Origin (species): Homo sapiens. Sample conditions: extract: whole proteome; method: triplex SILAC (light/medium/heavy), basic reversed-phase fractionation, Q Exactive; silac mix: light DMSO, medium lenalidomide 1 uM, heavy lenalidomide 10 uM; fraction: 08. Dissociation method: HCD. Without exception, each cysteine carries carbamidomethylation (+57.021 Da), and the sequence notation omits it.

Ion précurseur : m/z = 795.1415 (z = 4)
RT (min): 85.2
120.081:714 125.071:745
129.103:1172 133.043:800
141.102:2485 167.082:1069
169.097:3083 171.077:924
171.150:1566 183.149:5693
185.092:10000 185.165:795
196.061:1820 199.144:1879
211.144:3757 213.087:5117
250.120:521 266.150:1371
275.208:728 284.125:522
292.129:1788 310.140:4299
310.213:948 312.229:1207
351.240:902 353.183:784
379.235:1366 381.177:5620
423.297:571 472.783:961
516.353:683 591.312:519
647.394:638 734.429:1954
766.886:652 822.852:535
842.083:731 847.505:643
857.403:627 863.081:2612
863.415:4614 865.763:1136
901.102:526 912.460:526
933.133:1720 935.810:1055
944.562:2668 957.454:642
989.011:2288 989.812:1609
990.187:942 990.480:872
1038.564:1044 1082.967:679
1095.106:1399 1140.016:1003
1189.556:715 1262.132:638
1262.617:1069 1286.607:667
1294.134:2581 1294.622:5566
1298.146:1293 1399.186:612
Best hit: DPPAPLPLVIWHGM[+15.9949]GDSCCNPLSMGAIKK - 0.90
Mods: oxidation on M14
Elemental formula: C139H221N37O40S4
Calculated monoisotopic mass: 3176.5279 Da
Mass error: +2.8 ppm
Bond coverage: 11 of 28
Taxon: Homo sapiens
Observed mass: 3176.537 Da
Peak labels:
120.081:714(unknown) 125.071:745(unknown)
129.103:1172(y1-H2O) 133.043:800(immonium C(cam))
141.102:2485(PA-CO internal) 167.082:1069(unknown)
169.097:3083(PA internal) 171.077:924(unknown)
171.150:1566(unknown) 183.149:5693(PL-CO internal)
185.092:10000(a2) 185.165:795(unknown)
196.061:1820(unknown) 199.144:1879(unknown)
211.144:3757(PL internal) 213.087:5117(b2)
250.120:521(unknown) 266.150:1371(PPA internal)
275.208:728(y2) 284.125:522(unknown)
292.129:1788(b3-H2O) 310.140:4299(b3)
310.213:948(PLV internal) 312.229:1207(unknown)
351.240:902(unknown) 353.183:784(a4)
379.235:1366(PAPL internal) 381.177:5620(b4)
423.297:571(LPLV internal) 472.783:961(y9++)
516.353:683(y5) 591.312:519(b6)
647.394:638(y6) 734.429:1954(y7)
766.886:652(unknown) 822.852:535(unknown)
842.083:731(unknown) 847.505:643(y8)
857.403:627(unknown) 863.081:2612(y23+++)
863.415:4614(y23+++ M+1) 865.763:1136(unknown)
901.102:526(unknown) 912.460:526(unknown)
933.133:1720(y25+++) 935.810:1055(unknown)
944.562:2668(y9) 957.454:642(unknown)
989.011:2288(unknown) 989.812:1609(unknown)
990.187:942(unknown) 990.480:872(unknown)
1038.564:1044(unknown) 1082.967:679(y19++)
1095.106:1399(unknown) 1140.016:1003(unknown)
1189.556:715(unknown) 1262.132:638(unknown)
1262.617:1069(unknown) 1286.607:667(unknown)
1294.134:2581(y23++) 1294.622:5566(unknown)
1298.146:1293(unknown) 1399.186:612(y25++)